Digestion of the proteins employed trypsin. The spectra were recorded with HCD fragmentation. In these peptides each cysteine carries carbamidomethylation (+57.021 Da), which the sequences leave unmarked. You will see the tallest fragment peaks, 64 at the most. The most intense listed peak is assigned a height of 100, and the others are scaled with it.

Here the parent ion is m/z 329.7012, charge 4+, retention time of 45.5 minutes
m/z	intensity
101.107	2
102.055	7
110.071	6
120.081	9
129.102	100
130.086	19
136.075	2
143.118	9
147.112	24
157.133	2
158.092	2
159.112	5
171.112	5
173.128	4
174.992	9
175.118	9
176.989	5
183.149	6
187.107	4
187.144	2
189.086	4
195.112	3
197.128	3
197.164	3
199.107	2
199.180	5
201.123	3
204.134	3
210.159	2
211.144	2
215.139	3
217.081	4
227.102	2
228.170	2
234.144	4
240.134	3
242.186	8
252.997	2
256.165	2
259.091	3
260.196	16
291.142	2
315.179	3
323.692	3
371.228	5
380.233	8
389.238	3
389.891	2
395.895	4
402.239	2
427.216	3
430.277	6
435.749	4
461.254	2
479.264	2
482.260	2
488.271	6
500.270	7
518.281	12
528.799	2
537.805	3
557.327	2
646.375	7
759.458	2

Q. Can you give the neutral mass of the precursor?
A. The calculation (m/z − 1.00728) × 4 returns 1314.776 Da.

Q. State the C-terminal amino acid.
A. That is lysine (K).

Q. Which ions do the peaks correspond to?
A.
101.107 → imm. K
102.055 → imm. E
129.102 → y1-H2O+
130.086 → y1-NH3+
147.112 → y1+
242.186 → b2+
260.196 → y2+
315.179 → y5-NH3++
323.692 → y5++
371.228 → y3-H2O+
380.233 → y6++
389.238 → y3+
435.749 → y7-H2O++
479.264 → y8-H2O++
488.271 → y8++
500.270 → y4-H2O+
518.281 → y4+
528.799 → b9++
537.805 → y9++
557.327 → b5+
646.375 → y5+
759.458 → y6+

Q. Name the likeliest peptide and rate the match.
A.
  LKVSELKEELK - 0.99

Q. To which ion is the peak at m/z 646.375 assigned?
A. Assignment for m/z 646.375: y5+, i.e. the last 5 residues (KEELK), charge 1+.

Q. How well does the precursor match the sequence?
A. The expected m/z is 329.7012, making the error -0.1 ppm.

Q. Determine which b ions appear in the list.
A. b2, b5 and b9.